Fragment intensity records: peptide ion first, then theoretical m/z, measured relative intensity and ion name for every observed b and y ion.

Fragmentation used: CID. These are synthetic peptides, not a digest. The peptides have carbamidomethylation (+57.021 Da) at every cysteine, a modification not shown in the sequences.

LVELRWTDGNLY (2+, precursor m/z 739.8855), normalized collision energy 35
213.160 1 b2
295.165 8 y2
342.202 3 b3
399.237 2 b6^2
409.208 1 y3
455.286 1 b4
466.230 2 y4
507.274 1 b8^2
569.288 1 y9^2
581.257 5 y5
592.807 25 b10^2
611.388 12 b5
633.809 8 y10^2
649.349 100 b11^2
682.304 6 y6
683.344 2 y11^2
797.467 7 b6
868.384 7 y7
898.515 17 b7
1013.541 10 b8
1024.485 5 y8
1070.563 3 b9
1137.569 3 y9
1184.606 19 b10
1266.611 5 y10
1297.690 3 b11
1365.680 1 y11

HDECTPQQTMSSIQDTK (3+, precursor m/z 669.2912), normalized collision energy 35
246.127 1 y4^2
248.160 15 y2
253.093 3 b2
271.587 2 b4^2
302.669 1 y5^2
322.111 3 b5^2
346.185 2 y6^2
363.187 16 y3
370.637 4 b6^2
382.136 4 b3
389.701 7 y7^2
434.666 14 b7^2
455.221 9 y8^2
491.246 28 y4
498.696 16 b8^2
505.745 10 y9^2
542.166 8 b4
549.219 48 b9^2
604.330 20 y5
614.740 64 b10^2
643.214 51 b5
682.330 27 y12^2
691.362 28 y6
701.772 7 b12^2
732.854 6 y13^2
740.267 7 b6
758.314 10 b13^2
778.394 100 y7
812.869 4 y14^2
822.343 34 b14^2
868.325 19 b7
877.390 8 y15^2
879.857 20 b15^2
909.435 28 y8
930.380 18 b16^2
934.904 3 y16^2
996.384 14 b8
1010.482 20 y9
1097.432 4 b9
1138.541 9 y10
1228.472 1 b10
1315.504 2 b11

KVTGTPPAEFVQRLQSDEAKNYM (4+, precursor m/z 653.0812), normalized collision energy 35
228.171 3 b2
244.147 3 b5^2
278.133 5 y4^2
292.674 2 b6^2
313.122 13 y2
329.218 8 b3
341.200 11 b7^2
376.719 14 b8^2
378.173 5 y6^2
386.240 6 b4
427.165 15 y3
435.687 8 y7^2
441.240 35 b9^2
452.219 3 y11^3
471.261 30 b13^3
479.203 20 y8^2
487.287 50 b5
508.956 19 b14^3
514.774 57 b10^2
527.928 37 y13^3
543.232 16 y9^2
551.642 40 b15^3
555.260 72 y4
564.308 67 b11^2
576.951 56 y14^3
580.653 32 b16^3
584.340 24 b6
599.774 17 y10^2
626.297 63 y5
628.338 35 b12^2
643.644 93 y16^3
675.995 4 y17^3
677.825 42 y11^2
681.393 8 b7
685.688 12 b19^3
706.388 51 b13^2
708.346 53 y18^3
728.387 28 b20^3
741.854 89 y12^2
742.028 89 y19^3
752.430 23 b8
755.339 31 y6
762.930 54 b14^2
766.401 72 b21^3
791.388 100 y13^2
794.718 11 y21^3
826.960 79 b15^2
864.922 60 y14^2
870.366 30 y7
870.476 30 b16^2
881.473 45 b9
927.989 11 b17^2
929.444 28 y15^2
957.398 33 y8
964.962 6 y16^2
992.510 13 b18^2
1013.489 14 y17^2
1028.029 25 b19^2
1028.541 32 b10
1062.015 3 y18^2
1085.457 8 y9
1112.539 2 y19^2
1127.609 4 b11
1149.098 1 b21^2
1191.573 2 y21^2
1198.541 2 y10

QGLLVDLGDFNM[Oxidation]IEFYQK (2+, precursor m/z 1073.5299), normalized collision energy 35
299.171 1 b3
412.255 6 b4
438.235 23 y3
511.324 9 b5
585.303 35 y4
618.292 1 y9^2
626.351 9 b6
704.316 2 y11^2
714.346 35 y5
739.435 11 b7
760.858 5 y12^2
796.456 5 b8
818.372 2 y13^2
827.430 15 y6
867.906 6 y14^2
911.483 11 b9
924.448 16 y15^2
974.465 12 y7
1009.501 8 y17^2
1058.552 7 b10
1088.508 27 y8
1172.595 5 b11
1235.577 31 y9
1319.630 5 b12
1350.604 29 y10
1407.625 100 y11
1432.714 12 b13
1520.709 44 y12
1561.757 12 b14
1635.736 76 y13
1708.825 10 b15
1734.804 14 y14
1847.888 7 y15
1871.888 4 b16
1960.973 1 y16

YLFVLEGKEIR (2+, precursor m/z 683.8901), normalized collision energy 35
277.155 22 b2
288.203 39 y2
301.685 1 y5^2
366.206 1 y6^2
417.246 12 y3
422.748 10 y7^2
424.223 28 b3
472.282 11 y8^2
523.292 14 b4
540.292 1 b9^2
545.816 100 y9^2
596.834 1 b10^2
602.358 74 y10^2
602.362 74 y5
636.376 7 b5
731.405 61 y6
765.418 7 b6
822.440 3 b7
844.489 90 y7
943.557 38 y8
950.535 5 b8
1079.577 37 b9
1090.625 35 y9
1192.661 6 b10
1203.710 1 y10